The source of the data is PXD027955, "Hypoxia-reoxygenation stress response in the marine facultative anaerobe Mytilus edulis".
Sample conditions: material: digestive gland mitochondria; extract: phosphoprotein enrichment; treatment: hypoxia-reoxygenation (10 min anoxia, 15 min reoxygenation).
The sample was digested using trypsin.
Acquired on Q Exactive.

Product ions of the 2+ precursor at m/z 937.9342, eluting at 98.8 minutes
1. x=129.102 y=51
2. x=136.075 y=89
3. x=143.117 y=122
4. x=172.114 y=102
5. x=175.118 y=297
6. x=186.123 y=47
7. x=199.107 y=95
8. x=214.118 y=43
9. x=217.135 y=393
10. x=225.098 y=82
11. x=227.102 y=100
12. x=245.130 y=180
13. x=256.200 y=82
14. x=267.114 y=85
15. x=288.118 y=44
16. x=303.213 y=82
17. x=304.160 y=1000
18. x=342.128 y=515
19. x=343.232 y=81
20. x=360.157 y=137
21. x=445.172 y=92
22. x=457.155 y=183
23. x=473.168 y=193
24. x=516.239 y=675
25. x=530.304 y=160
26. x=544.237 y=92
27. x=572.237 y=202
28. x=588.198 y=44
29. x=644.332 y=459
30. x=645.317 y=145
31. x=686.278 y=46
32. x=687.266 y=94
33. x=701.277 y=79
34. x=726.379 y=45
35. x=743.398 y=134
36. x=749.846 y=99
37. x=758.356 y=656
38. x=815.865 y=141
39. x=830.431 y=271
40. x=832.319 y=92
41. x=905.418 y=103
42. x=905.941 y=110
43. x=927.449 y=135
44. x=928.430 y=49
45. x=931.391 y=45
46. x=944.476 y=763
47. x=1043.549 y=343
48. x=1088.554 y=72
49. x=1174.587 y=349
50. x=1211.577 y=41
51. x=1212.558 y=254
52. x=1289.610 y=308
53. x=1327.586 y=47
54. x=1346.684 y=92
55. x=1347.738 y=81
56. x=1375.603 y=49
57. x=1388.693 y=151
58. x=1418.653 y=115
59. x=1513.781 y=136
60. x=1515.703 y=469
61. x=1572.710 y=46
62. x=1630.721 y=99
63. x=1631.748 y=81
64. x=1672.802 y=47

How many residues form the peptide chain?
16 residues long.

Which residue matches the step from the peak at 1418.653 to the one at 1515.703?
With a residue mass of 97.053, proline (P) matches the gap of 97.050.

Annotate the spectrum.
175.12 [y1+], 186.12 [internal VN-CO], 199.11 [internal PE-CO], 214.12 [internal VN], 217.14 [a2+], 227.10 [internal PE], 245.13 [b2+], 304.16 [y2+], 342.13 [internal DPE], 360.16 [b3+], 457.16 [internal DPED], 473.17 [internal PEDM], 516.24 [y4+], 572.24 [internal PEDMV], 644.33 [y5+], 686.28 [internal PEDMVN], 701.28 [b6+], 726.38 [y6-NH3+], 743.40 [y6+], 749.85 [y13-NH3++], 758.36 [y13++], 815.87 [y14++], 830.43 [y7+], 832.32 [b7+], 927.45 [y8-NH3+], 931.39 [b8+], 944.48 [y8+], 1043.55 [y9+], 1174.59 [y10+], 1289.61 [y11+], 1418.65 [y12+], 1515.70 [y13+], 1630.72 [y14+]

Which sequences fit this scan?
MLDPEDMVNSVKPDER
Certainty: secure

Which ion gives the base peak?
The peak at m/z 304.160 comes from y2+, that is, the last 2 residues (ER), charge 1+.

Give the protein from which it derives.
F-actin cross-linking protein (MEDL_7186, A0A8S3Q5J1), residues 218 to 233.

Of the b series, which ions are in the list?
b2, b3, b6, b7 and b8.